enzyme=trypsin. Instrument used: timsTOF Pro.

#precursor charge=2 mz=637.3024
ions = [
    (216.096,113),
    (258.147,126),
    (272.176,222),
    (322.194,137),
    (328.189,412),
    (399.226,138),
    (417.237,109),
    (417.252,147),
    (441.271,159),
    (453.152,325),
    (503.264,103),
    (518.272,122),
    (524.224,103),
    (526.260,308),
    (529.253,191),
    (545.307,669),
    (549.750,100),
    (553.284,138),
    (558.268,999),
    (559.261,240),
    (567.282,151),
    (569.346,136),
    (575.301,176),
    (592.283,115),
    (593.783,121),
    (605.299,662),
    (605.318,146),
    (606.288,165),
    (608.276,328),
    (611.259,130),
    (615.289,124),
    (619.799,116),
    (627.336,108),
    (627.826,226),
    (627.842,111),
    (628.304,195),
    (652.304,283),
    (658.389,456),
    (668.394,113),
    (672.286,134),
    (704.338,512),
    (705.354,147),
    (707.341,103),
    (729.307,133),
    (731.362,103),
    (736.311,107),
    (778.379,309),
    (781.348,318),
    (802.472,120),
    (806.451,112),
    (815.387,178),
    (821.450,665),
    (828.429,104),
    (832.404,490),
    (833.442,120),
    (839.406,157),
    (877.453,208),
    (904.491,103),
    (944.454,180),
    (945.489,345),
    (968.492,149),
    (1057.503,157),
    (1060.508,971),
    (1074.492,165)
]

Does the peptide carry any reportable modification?
Yes, it carries oxidation on M3 and oxidation on M4.

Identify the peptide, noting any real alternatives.
SAM(ox)M(ox)YIQELR
Match confidence: 0.99

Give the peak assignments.
417.252 (y3); 453.152 (b4); 545.307 (y4); 549.750 (y8-NH3++); 558.268 (y8++); 593.783 (y9++); 628.304 (precursor-H2O++); 658.389 (y5); 729.307 (b6); 821.450 (y6); 904.491 (y7-CH4SO); 968.492 (y7)

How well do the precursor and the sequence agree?
We calculate m/z 637.2994, so the error is +4.7 ppm.

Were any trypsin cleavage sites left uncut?
No.

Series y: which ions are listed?
y3, y4, y5, y6, y7, y8 and y9.

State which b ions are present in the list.
b4 and b6.